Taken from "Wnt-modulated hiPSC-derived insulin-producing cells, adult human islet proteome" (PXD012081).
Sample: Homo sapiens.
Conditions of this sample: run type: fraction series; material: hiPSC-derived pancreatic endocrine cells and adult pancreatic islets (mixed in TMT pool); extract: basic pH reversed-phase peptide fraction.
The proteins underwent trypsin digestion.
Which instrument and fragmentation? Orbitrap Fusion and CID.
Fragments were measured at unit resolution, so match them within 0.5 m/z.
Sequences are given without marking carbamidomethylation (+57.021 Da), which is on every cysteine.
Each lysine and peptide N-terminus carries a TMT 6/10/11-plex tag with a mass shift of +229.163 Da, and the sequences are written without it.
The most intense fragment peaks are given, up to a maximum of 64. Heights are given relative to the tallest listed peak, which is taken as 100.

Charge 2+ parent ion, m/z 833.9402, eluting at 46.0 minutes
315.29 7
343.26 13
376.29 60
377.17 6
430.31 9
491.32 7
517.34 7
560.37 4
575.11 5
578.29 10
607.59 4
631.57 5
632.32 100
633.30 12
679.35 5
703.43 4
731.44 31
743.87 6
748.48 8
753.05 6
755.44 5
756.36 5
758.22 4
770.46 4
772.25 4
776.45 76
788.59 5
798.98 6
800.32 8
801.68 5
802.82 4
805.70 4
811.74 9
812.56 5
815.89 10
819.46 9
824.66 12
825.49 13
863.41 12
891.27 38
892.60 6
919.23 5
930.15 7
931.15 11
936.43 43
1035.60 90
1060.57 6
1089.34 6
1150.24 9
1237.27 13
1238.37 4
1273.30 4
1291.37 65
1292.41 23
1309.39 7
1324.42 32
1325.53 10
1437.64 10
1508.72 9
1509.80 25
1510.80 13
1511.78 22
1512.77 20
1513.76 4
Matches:
1. LSSDVCPTSDK (prob. 99%)
Modifications: only the fixed ones; Theoretical neutral mass: 1665.8649 Da; Bond coverage: 10 of 10; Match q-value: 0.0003; From protein: Cation-independent mannose-6-phosphate receptor (IGF2R, P11717); Location: 1265-1275
Ions assigned:
315.29 7 a1
343.26 13 b1
376.29 60 y1
377.17 6 y1 isotope
430.31 9 b2
491.32 7 y2
517.34 7 b3
560.37 4 y3-H2O
575.11 5 ?
578.29 10 y3
607.59 4 ?
631.57 5 ?
632.32 100 b4
633.30 12 b4 isotope
679.35 5 y4
703.43 4 a5
731.44 31 b5
743.87 6 ?
748.48 8 ?
753.05 6 ?
755.44 5 ?
756.36 5 ?
758.22 4 ?
770.46 4 ?
772.25 4 ?
776.45 76 y5
788.59 5 ?
798.98 6 ?
800.32 8 ?
801.68 5 ?
802.82 4 ?
805.70 4 ?
811.74 9 ?
812.56 5 ?
815.89 10 ?
819.46 9 ?
824.66 12 precursor-H2O^2
825.49 13 ?
863.41 12 a6
891.27 38 b6
892.60 6 ?
919.23 5 ?
930.15 7 ?
931.15 11 ?
936.43 43 y6
1035.60 90 y7
1060.57 6 ?
1089.34 6 b8
1150.24 9 y8
1237.27 13 y9
1238.37 4 y9 isotope
1273.30 4 ?
1291.37 65 b10
1292.41 23 b10 isotope
1309.39 7 ?
1324.42 32 y10
1325.53 10 y10 isotope
1437.64 10 ?
1508.72 9 ?
1509.80 25 ?
1510.80 13 ?
1511.78 22 ?
1512.77 20 ?
1513.76 4 ?